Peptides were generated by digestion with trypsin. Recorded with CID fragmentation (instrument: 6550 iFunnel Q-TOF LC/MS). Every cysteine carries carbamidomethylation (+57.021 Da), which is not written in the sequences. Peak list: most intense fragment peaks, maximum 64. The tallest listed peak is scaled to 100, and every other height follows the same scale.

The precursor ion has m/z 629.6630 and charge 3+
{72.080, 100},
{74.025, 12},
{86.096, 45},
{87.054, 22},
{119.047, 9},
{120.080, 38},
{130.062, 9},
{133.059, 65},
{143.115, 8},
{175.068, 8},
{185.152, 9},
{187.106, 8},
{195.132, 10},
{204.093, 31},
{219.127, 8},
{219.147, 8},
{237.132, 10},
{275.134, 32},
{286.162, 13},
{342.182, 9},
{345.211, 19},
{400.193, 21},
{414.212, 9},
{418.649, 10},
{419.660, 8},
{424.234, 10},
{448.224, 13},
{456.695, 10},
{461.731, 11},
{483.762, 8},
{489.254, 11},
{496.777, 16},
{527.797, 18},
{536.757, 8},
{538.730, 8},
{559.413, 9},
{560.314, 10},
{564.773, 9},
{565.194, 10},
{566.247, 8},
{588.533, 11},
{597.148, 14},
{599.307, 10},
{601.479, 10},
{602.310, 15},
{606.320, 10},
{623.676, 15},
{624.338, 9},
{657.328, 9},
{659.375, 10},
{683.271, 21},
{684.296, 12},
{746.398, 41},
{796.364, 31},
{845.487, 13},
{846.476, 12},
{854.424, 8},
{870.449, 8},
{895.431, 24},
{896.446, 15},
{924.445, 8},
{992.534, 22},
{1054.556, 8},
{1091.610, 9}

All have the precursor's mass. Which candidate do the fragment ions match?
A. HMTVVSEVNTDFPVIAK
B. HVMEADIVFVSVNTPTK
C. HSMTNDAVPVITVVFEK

Result: B, HVMEADIVFVSVNTPTK.

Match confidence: 0.99
Marked peaks:
72.080 → Imm-V
86.096 → Imm-L/I
87.054 → Imm-N
120.080 → Imm-F
187.106 → int VS
219.127 → b2-H2O
237.132 → b2
345.211 → y3
448.224 → b8 2+
496.777 → y9 2+
560.314 → y5
659.375 → y6
683.271 → b6
746.398 → y7
796.364 → b7
845.487 → y8
895.431 → b8
992.534 → y9
1091.610 → y10